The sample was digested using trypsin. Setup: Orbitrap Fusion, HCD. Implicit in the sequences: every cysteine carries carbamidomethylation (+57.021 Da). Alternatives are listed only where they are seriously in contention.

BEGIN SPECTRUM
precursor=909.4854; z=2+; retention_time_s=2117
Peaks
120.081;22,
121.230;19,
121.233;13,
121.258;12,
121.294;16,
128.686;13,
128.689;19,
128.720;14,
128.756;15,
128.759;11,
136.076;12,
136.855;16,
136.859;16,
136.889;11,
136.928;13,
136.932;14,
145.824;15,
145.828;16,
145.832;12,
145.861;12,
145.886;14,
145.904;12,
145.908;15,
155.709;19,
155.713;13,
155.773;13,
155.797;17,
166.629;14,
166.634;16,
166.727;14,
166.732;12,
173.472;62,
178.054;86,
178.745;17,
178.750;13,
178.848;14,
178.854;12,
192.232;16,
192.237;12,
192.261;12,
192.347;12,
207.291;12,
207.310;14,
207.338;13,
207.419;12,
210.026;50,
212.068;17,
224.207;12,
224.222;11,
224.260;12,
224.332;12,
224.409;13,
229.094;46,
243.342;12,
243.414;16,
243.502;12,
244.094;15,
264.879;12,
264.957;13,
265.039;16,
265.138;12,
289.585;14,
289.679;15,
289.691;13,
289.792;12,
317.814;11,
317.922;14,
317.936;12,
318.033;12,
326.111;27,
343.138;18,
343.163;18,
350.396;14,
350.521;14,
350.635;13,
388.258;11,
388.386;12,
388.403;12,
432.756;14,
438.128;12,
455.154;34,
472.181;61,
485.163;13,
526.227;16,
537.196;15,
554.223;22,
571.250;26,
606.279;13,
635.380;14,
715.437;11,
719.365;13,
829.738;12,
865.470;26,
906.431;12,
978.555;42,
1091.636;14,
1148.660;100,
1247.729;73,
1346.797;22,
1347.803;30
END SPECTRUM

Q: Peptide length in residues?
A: The peptide is 16 residues long.

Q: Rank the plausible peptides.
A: NNNEVVGIITEFDLIK, 0.99

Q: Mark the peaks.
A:
ion	m/z
y5	635.38
y7 +TE	865.47
y8 +I	978.56
y9 +I	1091.64
y10 +G	1148.66
y11 +V	1247.73
y12 +V	1346.80
b2 +NN	229.09
b3 +N	343.14
b4 +E	472.18
b5 +V	571.25
b2-NH3	212.07
b3-NH3	326.11
b4-NH3	455.15
b5-NH3	554.22
internal-NEV	343.16
immonium F	120.08
y12+i	1347.80